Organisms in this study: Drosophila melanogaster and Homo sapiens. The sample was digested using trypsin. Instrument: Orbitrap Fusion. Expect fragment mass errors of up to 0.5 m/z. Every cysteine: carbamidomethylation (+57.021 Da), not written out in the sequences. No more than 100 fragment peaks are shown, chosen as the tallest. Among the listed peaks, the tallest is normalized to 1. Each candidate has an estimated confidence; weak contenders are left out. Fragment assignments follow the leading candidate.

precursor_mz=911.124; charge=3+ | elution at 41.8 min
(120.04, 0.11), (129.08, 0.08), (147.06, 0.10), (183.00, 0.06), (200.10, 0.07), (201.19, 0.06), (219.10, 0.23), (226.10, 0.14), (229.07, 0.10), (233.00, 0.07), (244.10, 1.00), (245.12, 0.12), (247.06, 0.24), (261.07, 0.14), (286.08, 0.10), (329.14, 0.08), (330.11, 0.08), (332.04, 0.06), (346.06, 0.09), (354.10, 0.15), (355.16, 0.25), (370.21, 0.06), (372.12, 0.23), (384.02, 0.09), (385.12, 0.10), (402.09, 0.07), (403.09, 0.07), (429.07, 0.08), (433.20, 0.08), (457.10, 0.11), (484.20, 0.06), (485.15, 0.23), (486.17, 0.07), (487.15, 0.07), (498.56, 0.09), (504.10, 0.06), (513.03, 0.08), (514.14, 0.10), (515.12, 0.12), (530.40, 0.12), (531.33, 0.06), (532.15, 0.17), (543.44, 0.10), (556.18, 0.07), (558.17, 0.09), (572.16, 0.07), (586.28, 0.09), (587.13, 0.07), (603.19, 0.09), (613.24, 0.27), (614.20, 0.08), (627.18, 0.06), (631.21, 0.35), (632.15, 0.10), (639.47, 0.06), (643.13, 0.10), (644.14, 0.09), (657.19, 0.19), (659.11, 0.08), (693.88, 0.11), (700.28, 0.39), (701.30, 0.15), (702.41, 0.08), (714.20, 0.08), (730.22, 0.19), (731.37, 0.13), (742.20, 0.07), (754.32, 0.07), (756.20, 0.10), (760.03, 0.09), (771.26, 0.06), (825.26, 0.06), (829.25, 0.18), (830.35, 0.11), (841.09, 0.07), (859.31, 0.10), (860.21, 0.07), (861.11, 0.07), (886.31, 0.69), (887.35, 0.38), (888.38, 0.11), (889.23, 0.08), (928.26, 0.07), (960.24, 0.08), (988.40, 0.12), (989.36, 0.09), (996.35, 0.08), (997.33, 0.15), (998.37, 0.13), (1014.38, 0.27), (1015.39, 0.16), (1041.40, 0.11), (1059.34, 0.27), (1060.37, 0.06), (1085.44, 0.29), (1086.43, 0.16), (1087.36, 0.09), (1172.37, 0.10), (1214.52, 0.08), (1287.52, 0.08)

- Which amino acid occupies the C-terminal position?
  Lysine (K)

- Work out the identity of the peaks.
  y2 (244.10); y9 (886.31); y7 (700.28); y9 M+1 (887.35); b6 (631.21); y11 (1085.44); b10 (1059.34); y10 (1014.38); y6 (613.24); b2 (247.06); y4 (485.15); a2 (219.10); y3 (372.12); b7 (730.22); y8 (829.25); b5 (532.15); y11 M+1 (1086.43); y10 M+1 (1015.39); y7 M+1 (701.30); y10-17 (997.33); y3-18 (354.10); b9 (988.40); y8 M+1 (830.35); b13^2 (693.88); b10-18 (1041.40); Imm-F (120.04); b8 or b16^2 (859.31); b4-18 (385.12); b5-18 (514.14); y1 (147.06); b6 M+1 (632.15); a6 (603.19); b9 M+1 (989.36); b3 (346.06); b12 (1287.52); y6 M+1 (614.20); y12 (1214.52); y10-18 (996.35); b4 (403.09); y4 M+1 (486.17); y5 (556.18); b10 M+1 (1060.37); y15-18^2 (771.26)

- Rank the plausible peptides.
  #1 VFVGEVVEEALDVMEAQGESGALQPK 0.99

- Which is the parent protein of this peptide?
  Transcription initiation factor TFIID subunit 11 (Taf11, P49906, Drosophila melanogaster), residues 143 to 168.